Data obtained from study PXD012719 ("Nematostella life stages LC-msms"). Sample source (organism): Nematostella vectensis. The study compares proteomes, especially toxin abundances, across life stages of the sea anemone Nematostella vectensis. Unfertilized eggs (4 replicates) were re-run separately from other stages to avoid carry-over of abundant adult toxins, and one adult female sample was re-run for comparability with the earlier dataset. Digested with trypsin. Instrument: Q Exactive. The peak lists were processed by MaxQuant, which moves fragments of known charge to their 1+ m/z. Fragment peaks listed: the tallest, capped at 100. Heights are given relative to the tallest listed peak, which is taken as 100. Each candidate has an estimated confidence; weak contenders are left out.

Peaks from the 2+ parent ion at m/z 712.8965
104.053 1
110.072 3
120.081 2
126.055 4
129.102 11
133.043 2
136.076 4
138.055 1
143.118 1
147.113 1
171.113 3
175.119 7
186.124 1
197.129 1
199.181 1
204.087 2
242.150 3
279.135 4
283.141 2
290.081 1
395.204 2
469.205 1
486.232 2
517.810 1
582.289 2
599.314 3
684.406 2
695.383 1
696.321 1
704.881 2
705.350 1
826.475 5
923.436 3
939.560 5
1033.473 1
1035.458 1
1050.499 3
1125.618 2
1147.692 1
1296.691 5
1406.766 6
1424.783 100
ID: KGNGELIPIVNDR, probability 99%
Mods: none; Calculated mass: 1423.7783 Da; Precursor mass error: +0.1 ppm; Matched intensity: 66%; Protein: Uncharacterized protein (NEMVEDRAFT_v1g241555, A7RYG2); Protein positions: 234-246; Observed mass: 1423.778 Da
Labelled peaks: 175.119 is y1, 186.124 is b2, 283.141 is b3-NH3, 469.205 is b5-NH3, 486.232 is b5, 582.289 is b6-NH3, 599.314 is b6, 826.475 is y7, 939.560 is y8, 1125.618 is y10, 1296.691 is y12, 1424.783 is parent